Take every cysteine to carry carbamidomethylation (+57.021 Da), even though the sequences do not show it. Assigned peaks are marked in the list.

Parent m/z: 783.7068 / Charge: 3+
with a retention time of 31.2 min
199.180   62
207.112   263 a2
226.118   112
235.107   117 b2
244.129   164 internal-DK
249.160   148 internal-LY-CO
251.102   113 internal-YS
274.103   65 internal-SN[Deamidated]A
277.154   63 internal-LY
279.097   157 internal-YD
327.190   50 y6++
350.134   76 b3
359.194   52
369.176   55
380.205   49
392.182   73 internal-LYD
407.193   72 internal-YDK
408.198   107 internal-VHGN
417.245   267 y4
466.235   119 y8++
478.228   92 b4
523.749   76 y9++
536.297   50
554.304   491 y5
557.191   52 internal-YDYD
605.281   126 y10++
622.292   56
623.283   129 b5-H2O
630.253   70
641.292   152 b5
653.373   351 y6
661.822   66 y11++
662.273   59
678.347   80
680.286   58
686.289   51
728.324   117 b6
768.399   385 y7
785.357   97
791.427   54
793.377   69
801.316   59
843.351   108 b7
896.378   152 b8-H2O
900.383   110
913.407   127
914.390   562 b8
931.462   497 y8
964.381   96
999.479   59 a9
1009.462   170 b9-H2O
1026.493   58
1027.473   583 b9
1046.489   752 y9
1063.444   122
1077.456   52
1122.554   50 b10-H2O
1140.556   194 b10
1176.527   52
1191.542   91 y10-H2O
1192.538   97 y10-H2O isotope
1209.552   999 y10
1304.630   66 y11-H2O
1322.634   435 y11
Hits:
- AYDKYSN[Deamidated]AILYDYDVHGNVK (prob. 98%)
Modified residues: deamidation on N7
Formula: C107H153N25O35
Calculated mass: 2348.0961 Da
Intensity explained: 84%
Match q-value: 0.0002
Measured neutral mass: 2348.099 Da
Order not fixed by the main ion series: A1-Y2, G17-K20

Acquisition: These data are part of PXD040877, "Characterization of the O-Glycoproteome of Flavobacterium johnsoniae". Species of origin: Flavobacterium johnsoniae UW101. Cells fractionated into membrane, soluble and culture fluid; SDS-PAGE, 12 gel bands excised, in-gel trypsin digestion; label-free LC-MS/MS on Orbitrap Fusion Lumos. Sample details: strain: UW101; extract: SDS-PAGE gel bands, trypsin digest. The protease used was trypsin. Spectrometer: Orbitrap Fusion Lumos.